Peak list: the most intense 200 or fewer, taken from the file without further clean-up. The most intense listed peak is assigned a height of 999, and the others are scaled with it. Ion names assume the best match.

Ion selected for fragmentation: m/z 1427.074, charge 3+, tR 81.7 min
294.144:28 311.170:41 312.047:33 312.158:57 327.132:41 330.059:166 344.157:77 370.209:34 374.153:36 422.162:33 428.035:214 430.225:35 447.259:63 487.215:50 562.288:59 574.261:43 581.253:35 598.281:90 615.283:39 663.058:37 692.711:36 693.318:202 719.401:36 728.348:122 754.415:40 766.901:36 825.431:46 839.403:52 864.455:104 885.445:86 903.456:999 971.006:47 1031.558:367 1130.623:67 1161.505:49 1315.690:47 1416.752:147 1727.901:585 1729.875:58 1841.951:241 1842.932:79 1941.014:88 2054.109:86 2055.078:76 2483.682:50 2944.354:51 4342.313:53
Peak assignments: 447.259 [y4+]; 562.288 [y5+]; 693.318 [y6+]; 903.456 [y8+]; 1031.558 [y9+]; 1130.623 [y10+]; 1315.690 [y12+]; 1416.752 [y13+]; 1727.901 [y16+]; 864.455 [y16++]; 1841.951 [y17+]; 1941.014 [y18+]; 971.006 [y18++]; 2054.109 [y19+]; 487.215 [b5+]; 615.283 [b6+]; 728.348 [b7+]; 430.225 [y4-NH3+]; 885.445 [y8-H2O+]; 839.403 [b8-NH3+]; 311.170 [internal VNP]; 312.158 [internal PVD]; 344.157 [internal SQQ]; 370.209 [internal QQL]; 598.281 [internal PVDTNA]
Best match: GDVSQQLQQVQNFIGQGVDAIIVNPVDTNAVKPIMDQATK (90%)
PTMs: none | Chemical formula: C185H304N52O62S | Share of listed intensity explained: 75% | Bond coverage: 15 of 39 | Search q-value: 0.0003 | Residues the ladder does not order: G1-Q5, Q8-I21, P25-D27, N29-A30, P33-I34, Q37-K40

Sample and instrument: Enzyme: trypsin.